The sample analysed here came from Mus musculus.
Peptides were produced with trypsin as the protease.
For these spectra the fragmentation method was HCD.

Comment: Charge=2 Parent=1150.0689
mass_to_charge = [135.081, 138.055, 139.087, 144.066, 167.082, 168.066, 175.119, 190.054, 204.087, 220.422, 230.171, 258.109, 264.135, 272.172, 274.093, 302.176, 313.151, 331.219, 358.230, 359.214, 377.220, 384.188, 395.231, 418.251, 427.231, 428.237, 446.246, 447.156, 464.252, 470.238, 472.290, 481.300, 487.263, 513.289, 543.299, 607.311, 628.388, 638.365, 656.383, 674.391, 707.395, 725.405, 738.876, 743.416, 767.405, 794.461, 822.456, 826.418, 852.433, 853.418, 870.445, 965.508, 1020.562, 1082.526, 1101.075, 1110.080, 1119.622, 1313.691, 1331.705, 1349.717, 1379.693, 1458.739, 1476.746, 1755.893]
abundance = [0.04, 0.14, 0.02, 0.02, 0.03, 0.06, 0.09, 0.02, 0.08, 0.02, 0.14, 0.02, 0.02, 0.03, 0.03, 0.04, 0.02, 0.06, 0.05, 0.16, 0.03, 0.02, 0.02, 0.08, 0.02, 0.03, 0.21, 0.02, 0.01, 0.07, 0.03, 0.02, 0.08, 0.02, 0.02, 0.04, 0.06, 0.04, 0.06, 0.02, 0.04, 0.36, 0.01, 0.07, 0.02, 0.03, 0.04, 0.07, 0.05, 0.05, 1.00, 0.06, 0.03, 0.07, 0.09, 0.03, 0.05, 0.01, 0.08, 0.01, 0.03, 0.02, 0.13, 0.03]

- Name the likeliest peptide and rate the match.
  [+229.1629]-ESPLS[+79.9663]PPTVPDPGGATPGSAR [0.99]

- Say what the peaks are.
  y1 = 175.119, tag ion = 230.171, int. PGSA = 313.151, a1 = 331.219, b1 = 359.214, int. PGGAT = 384.188, int. PPTV = 395.231, a2 = 418.251, b2-H2O = 428.237, b2 = 446.246, y5-NH3 = 470.238, y5 = 487.263, b3 = 543.299, int. PPTVPD = 607.311, a4 = 628.388, b4 = 656.383, b5-H3PO4 = 725.405, y16²⁺ = 738.876, b6-H3PO4 = 822.456, y10-H2O = 852.433, y10-NH3 = 853.418, y10 = 870.445, b8-H3PO4 = 1020.562, y12 = 1082.526, precursor-H3PO4²⁺ = 1101.075, b9-H3PO4 = 1119.622, b11-H3PO4 = 1331.705, y15 = 1379.693, y16-H2O = 1458.739, y16 = 1476.746, y19-H3PO4 = 1755.893

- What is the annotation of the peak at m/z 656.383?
  Peak at m/z 656.383, assigned b4: the first 4 residues (ESPL), charge 1+.

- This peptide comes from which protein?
  Centrosomal protein of 170 kDa protein B (Cep170b, Q80U49), residues 977 to 997.

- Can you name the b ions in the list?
  b1, b2, b3 and b4.